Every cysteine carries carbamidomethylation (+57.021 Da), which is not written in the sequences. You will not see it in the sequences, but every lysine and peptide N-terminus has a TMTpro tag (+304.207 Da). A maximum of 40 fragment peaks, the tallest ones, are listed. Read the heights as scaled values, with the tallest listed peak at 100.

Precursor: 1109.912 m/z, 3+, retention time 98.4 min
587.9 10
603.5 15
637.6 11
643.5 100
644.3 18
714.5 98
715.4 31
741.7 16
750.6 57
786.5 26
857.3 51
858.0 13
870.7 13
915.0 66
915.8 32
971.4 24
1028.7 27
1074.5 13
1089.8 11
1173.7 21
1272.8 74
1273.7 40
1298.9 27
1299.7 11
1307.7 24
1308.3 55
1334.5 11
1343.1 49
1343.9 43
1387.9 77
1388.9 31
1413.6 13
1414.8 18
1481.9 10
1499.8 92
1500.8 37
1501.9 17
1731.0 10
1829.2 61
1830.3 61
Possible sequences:
  QVAPTCLVVDPSSAVPTENSTGVAPGSLNR [0.90]
Mods: only the fixed ones; Formula: C135[13C]7H236N38[15N]2O49S; Theoretical neutral mass: 3326.7101 Da; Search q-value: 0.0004; Protein's organism: Mus musculus
Marked peaks:
643.5,y6+
714.5,y7+
1499.8,y15+
750.6,y15++
971.4,y20++
1028.7,y21++
603.5,b3+
1173.7,b8+
1272.8,b9+
1387.9,b10+
786.5,b12++
915.0,b15++
1307.7,b23++
1343.1,b24++
741.7,y15-H2O++
1298.9,b23-H2O++
1334.5,b24-H2O++
870.7,y9+ or y18-NH3++
715.4,y7+ M+1
1273.7,b9+ M+1
1388.9,b10+ M+1
1500.8,y15+ M+1

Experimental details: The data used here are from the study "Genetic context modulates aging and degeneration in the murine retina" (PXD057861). Organism of origin: Mus musculus. Cleaved with trypsin. Instrument: Orbitrap Eclipse; fragmentation: CID. The fragment scans are low resolution (about ±0.5 m/z).